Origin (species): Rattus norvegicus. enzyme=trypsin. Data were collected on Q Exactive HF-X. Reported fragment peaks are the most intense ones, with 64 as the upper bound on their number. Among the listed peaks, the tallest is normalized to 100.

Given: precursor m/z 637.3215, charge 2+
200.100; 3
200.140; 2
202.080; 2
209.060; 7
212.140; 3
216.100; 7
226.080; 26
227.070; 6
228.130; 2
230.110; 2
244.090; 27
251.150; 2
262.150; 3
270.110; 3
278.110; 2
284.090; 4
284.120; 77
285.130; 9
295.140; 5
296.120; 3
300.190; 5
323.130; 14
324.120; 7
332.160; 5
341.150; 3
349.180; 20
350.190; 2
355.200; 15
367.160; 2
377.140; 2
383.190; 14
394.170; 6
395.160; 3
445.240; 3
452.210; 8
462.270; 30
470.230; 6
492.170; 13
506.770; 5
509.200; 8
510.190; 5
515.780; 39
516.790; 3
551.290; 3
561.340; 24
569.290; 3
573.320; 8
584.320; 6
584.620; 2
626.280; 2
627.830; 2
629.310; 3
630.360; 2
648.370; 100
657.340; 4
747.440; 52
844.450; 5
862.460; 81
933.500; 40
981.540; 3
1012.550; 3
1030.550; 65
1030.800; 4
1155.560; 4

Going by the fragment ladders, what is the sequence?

The precursor, m/z 637.3215 with charge state 2+, has neutral mass 1272.628 Da.

Start at 19.018 (water plus a proton) and follow the y series from the C-terminus:
y2 262.150: +243.132 = a gap that may be D + K, or R + S (this step gives no order)
y3 349.180: +87.030 = S
y4 462.270: +113.090 = L/I
y5 561.340: +99.070 = V
y6 648.370: +87.030 = S
y7 747.440: +99.070 = V
y8 862.460: +115.020 = D
y9 933.500: +71.040 = A
y10 1030.550: +97.050 = P
What is left from the last y ion to MH+: 243.09 = a gap that may be D + Q, or E + N, or G + W (this step gives no order)

b ions: N-terminus first, starting mass one proton (1.007):
b2 244.090: +243.083 = a gap that may be D + Q, or E + N, or G + W (this step gives no order)
b3 341.150: +97.060 = P
b ion 626.280: +285.130 = a gap that may be E + R, or V + W (this step gives no order)

Sequence with mass gaps: <243.083>PADVSVLS<243.132>. I and L are not distinguished.

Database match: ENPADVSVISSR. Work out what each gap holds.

Gap 243.083 -> EN (243.086)
Gap 243.132 -> SR (243.133)
Peptide mass: 1272.631 Da (calculated).

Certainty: near certain, 99%
Matched peaks:
a2+: 216.100
b2-H2O+: 226.080
b2-NH3+: 227.070
b2+: 244.090
y2+: 262.150
SVI internal: 300.190
b3-H2O+: 323.130
b3-NH3+: 324.120
y3-NH3+: 332.160
b3+: 341.150
y3+: 349.180
PADV internal: 383.190
b4-H2O+: 394.170
b4-NH3+: 395.160
y4-NH3+: 445.240
y4+: 462.270
y10-H2O++: 506.770
b5-H2O+: 509.200
b5-NH3+: 510.190
y10++: 515.780
y5+: 561.340
PADVSV internal: 569.290
b6+: 626.280
y6-H2O+: 630.360
y6+: 648.370
y7+: 747.440
y8-H2O+: 844.450
y8+: 862.460
y9+: 933.500
y10-H2O+: 1012.550
y10+: 1030.550